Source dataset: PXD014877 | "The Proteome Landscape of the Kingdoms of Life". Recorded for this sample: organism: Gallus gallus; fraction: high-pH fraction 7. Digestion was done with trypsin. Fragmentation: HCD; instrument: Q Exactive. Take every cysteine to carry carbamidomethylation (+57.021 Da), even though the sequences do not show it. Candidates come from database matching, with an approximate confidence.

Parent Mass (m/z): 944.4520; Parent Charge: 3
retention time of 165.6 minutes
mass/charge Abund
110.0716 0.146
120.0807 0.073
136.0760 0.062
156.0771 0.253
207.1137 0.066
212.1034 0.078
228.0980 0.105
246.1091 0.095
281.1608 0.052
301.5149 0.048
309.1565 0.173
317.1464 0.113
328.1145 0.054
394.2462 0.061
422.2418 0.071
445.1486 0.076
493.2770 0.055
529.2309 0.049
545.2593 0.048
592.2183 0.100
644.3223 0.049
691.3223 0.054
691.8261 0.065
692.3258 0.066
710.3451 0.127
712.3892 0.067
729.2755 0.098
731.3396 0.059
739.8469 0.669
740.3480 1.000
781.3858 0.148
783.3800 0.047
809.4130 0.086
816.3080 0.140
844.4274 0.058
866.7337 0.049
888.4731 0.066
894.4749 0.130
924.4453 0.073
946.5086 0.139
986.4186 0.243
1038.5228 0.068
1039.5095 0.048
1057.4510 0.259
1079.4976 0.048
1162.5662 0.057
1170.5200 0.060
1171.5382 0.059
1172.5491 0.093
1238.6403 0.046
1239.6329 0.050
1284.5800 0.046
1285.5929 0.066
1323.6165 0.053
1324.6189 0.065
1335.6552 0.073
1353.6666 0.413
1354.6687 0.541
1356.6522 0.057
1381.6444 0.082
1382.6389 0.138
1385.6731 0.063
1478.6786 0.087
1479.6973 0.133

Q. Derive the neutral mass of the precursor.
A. 2830.334 Da, which is the difference m/z − 1.00728 multiplied by 3.

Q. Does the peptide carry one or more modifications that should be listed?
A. No, nothing to report.

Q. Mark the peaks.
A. 110.0716 -> imm(H); 120.0807 -> imm(F); 156.0771 -> y1; 212.1034 -> internal PN; 228.0980 -> b3-H2O; 246.1091 -> b3; 309.1565 -> internal PPN; 317.1464 -> b4; 422.2418 -> internal PPNI; 445.1486 -> y3; 493.2770 -> internal PPNIA; 529.2309 -> y9++; 545.2593 -> b6; 592.2183 -> y4; 644.3223 -> b7; 691.3223 -> y12++; 691.8261 -> y12++ iso1; 692.3258 -> y12++ iso2; 729.2755 -> y5; 731.3396 -> y13-NH3++; 739.8469 -> y13++; 740.3480 -> y13++ iso1; 781.3858 -> b8; 816.3080 -> y6; 894.4749 -> b9; 986.4186 -> y8; 1038.5228 -> b11; 1057.4510 -> y9; 1238.6403 -> b13; 1239.6329 -> b13 iso1; 1284.5800 -> y11; 1285.5929 -> y11 iso1; 1335.6552 -> b14-H2O; 1353.6666 -> b14; 1354.6687 -> b14 iso1; 1381.6444 -> y12; 1382.6389 -> y12 iso1; 1478.6786 -> y13

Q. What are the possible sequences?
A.
1) SSAALDVHIGSLSDPPNIAGLSHFCEH - 0.99

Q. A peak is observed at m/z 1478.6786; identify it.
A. m/z 1478.6786 is due to y13, that is, the last 13 residues (PPNIAGLSHFCEH), charge 1+.